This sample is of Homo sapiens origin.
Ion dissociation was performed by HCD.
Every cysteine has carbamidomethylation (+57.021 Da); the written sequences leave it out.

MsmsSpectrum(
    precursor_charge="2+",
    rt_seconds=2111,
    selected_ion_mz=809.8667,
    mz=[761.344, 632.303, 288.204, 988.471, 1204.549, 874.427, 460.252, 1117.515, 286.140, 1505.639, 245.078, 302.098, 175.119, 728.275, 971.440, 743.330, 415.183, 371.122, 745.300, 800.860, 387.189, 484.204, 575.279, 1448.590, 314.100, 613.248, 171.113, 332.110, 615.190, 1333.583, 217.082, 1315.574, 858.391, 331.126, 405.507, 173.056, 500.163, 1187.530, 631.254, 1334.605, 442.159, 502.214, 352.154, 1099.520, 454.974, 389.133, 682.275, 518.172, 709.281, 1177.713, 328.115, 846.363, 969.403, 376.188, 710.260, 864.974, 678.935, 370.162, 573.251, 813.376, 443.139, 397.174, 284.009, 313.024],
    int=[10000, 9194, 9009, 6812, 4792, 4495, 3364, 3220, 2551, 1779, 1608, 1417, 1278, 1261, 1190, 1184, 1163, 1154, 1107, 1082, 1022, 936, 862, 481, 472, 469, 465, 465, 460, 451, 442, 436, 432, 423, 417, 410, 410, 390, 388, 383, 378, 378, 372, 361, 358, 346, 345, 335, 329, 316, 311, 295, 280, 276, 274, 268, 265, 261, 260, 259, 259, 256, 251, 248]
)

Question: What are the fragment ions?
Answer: 171.113 b2, 173.056 int. GD, 175.119 y1, 217.082 int. ES, 245.078 int. DE, 286.140 b3, 288.204 y2, 302.098 int. GDE, 314.100 int. DES-H2O, 331.126 int. SEN, 332.110 int. DES, 387.189 a4, 389.133 int. GDES, 397.174 b4-H2O, 415.183 b4, 460.252 y4, 484.204 b5-H2O, 502.214 b5, 575.279 y5, 613.248 b6-H2O, 631.254 b6, 632.303 y6, 728.275 b7-NH3, 743.330 y7-H2O, 745.300 b7, 761.344 y7, 800.860 precursor-H2O 2+, 858.391 b8, 874.427 y8, 971.440 y9-NH3, 988.471 y9, 1117.515 y10, 1187.530 y11-NH3, 1204.549 y11, 1315.574 y12-H2O, 1333.583 y12, 1505.639 y14

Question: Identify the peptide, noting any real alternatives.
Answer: IGDESENLEGDGDLR
Confidence: 99%

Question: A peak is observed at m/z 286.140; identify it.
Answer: m/z 286.140 is assigned as b3, that is, the first 3 residues (IGD), charge 1+.

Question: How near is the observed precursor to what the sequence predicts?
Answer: theoretical_mz=809.8632; error=+4.3 ppm.

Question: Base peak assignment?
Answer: The signal at m/z 761.344 corresponds to y7, namely the last 7 residues (EGDGDLR), charge 1+.